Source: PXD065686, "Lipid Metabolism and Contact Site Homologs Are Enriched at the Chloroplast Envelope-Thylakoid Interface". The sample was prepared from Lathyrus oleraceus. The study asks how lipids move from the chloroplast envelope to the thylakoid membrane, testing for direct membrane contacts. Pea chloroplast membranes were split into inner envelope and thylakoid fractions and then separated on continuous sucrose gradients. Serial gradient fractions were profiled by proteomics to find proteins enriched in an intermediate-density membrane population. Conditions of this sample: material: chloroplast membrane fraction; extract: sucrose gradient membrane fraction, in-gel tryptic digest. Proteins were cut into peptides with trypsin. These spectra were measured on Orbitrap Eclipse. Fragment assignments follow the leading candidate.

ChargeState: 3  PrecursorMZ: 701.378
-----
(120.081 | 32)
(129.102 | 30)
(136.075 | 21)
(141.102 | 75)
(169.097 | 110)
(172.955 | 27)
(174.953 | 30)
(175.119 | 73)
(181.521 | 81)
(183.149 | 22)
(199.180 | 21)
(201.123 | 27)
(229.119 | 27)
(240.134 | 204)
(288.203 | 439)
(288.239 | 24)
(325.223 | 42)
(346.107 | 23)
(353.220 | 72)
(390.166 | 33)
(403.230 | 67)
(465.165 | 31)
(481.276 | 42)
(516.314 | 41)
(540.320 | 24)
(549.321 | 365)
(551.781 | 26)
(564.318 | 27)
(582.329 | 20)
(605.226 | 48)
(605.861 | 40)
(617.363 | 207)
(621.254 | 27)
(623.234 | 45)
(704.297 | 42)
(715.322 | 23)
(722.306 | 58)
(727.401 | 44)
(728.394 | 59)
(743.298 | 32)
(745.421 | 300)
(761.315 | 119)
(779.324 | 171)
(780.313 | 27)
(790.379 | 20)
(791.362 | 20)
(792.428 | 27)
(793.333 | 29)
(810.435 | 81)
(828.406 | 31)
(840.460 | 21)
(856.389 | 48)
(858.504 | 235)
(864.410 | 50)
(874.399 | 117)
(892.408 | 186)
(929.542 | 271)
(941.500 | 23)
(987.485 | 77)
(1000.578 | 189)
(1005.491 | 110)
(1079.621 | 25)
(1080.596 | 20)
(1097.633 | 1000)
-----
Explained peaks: 141.102 int(PA-CO), 169.097 int(PA), 175.119 y1, 201.123 int(ID-CO), 229.119 int(ID), 240.134 int(PAA), 288.203 y2, 353.220 int(LPAA), 403.230 y3, 465.165 b4, 481.276 int(PAALQ), 516.314 y4, 540.320 y10-H2O^2, 549.321 y10^2, 605.226 b6-H2O, 605.861 y11^2, 617.363 y5, 623.234 b6, 704.297 b7-H2O, 715.322 b8-CH4SO, 722.306 b7, 728.394 y6-NH3, 745.421 y6, 761.315 b8-H2O, 779.324 b8, 828.406 b9-CH4SO, 858.504 y7, 864.410 a9, 874.399 b9-H2O, 892.408 b9, 929.542 y8, 941.500 b10-CH4SO, 987.485 b10-H2O, 1000.578 y9, 1005.491 b10, 1079.621 y10-H2O, 1080.596 y10-NH3, 1097.633 y10
Candidate peptides:
- TSEM(ox)SAVGLLPAALQTIDIR	99%
Modifications: oxidation on M4
Chemical formula: C90H156N24O31S
Calculated monoisotopic mass: 2101.1089 Da
Intensity explained: 86%
Bonds covered: 15 of 19
Observed mass: 2101.112 Da